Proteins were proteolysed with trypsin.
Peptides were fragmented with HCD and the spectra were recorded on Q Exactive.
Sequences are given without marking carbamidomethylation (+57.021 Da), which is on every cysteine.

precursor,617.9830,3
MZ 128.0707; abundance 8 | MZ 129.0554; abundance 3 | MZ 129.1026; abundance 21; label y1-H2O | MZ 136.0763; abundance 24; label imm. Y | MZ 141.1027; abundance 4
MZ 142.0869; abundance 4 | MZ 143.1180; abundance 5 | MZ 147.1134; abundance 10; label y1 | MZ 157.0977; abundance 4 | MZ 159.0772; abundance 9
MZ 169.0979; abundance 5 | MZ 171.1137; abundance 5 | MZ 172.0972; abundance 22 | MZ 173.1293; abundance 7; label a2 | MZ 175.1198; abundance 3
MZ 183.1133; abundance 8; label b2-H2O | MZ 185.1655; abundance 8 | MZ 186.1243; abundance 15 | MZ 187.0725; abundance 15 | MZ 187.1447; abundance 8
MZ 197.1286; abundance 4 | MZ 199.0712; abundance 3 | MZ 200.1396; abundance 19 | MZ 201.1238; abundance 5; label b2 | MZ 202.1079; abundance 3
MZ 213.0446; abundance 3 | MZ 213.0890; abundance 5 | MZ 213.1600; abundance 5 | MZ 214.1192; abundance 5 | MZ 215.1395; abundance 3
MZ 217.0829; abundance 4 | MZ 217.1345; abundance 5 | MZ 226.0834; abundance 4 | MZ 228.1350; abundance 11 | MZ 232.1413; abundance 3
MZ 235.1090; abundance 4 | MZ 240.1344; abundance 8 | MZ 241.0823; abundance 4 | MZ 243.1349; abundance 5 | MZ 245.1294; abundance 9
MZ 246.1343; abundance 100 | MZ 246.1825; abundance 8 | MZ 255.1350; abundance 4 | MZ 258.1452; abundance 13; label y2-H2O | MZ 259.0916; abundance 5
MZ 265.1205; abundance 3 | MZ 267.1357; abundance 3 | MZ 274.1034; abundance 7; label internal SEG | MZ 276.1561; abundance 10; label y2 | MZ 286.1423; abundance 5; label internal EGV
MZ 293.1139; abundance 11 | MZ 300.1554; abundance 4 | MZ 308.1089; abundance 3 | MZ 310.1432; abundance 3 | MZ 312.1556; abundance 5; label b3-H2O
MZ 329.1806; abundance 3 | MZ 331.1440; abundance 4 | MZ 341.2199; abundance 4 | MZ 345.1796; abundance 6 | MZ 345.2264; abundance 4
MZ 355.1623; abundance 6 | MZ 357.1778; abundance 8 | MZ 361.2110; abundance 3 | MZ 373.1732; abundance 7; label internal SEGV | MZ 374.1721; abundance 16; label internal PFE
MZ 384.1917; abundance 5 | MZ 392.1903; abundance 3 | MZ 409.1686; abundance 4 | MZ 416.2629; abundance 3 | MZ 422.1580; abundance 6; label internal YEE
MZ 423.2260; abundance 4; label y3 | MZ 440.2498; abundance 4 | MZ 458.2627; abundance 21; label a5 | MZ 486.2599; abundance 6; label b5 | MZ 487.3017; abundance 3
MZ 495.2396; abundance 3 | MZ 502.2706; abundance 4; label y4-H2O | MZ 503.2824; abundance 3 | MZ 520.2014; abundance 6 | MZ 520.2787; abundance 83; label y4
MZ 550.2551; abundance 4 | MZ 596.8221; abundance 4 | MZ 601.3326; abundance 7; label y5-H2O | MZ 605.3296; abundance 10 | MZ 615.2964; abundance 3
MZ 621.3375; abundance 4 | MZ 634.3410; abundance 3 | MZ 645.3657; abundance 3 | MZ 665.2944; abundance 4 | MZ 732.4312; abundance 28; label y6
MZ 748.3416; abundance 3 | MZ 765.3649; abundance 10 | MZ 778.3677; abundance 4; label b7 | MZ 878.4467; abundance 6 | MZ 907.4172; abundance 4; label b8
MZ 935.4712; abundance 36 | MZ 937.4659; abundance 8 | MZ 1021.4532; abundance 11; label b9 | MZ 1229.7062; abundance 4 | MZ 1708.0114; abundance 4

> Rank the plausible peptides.
ISEGVYEENVIVPFEK, near certain

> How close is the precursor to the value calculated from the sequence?
-1.6 ppm, based on a calculated m/z of 617.9840.

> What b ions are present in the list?
b2, b5, b7, b8 and b9.

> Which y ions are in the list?
y1, y2, y3, y4 and y6.